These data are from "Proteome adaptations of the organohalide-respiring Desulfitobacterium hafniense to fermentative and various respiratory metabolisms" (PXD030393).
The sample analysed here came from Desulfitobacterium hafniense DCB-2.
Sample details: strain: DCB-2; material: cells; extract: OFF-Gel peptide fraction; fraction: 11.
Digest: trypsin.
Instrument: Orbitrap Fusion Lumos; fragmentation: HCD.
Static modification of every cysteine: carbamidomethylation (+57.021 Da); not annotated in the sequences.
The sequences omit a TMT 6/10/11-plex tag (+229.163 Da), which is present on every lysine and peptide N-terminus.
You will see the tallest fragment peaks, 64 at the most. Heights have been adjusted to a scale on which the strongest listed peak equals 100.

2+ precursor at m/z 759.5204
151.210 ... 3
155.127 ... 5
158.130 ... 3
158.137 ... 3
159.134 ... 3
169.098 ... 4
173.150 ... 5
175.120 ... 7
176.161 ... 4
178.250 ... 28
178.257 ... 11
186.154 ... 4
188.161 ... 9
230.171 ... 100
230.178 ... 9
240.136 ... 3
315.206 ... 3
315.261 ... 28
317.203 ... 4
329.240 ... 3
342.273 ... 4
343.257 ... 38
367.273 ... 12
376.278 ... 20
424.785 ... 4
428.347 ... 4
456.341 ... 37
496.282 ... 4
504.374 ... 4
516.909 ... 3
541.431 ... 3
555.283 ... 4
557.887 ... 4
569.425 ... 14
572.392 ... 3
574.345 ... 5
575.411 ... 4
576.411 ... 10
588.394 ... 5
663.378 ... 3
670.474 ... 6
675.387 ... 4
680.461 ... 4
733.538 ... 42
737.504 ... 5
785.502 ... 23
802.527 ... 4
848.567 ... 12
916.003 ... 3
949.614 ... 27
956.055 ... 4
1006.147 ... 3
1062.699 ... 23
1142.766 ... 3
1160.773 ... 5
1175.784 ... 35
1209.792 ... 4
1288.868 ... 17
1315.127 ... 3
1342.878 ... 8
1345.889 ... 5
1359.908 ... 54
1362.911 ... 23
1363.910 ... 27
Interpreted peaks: 230.17 cleaved tag, 315.26 a1, 343.26 b1, 376.28 y1, 428.35 a2, 456.34 b2, 541.43 a3, 569.43 b3, 574.35 TDK internal, 588.39 y6^2+, 670.47 b4, 733.54 y2, 785.50 b5, 848.57 y3, 949.61 y4, 1062.70 y5, 1142.77 b6, 1175.78 y6
Best candidate: ILITDKK
Conf.: 0.99
Other contenders: none in contention
Modified residues: only the fixed ones | Chemical formula: C62[13C]12H131N12[15N]3O17 | Mass error: +6.7 ppm | Taxon: Desulfitobacterium hafniense | Precursor neutral mass: 1517.026 Da | Specificity: one end was not made by the enzyme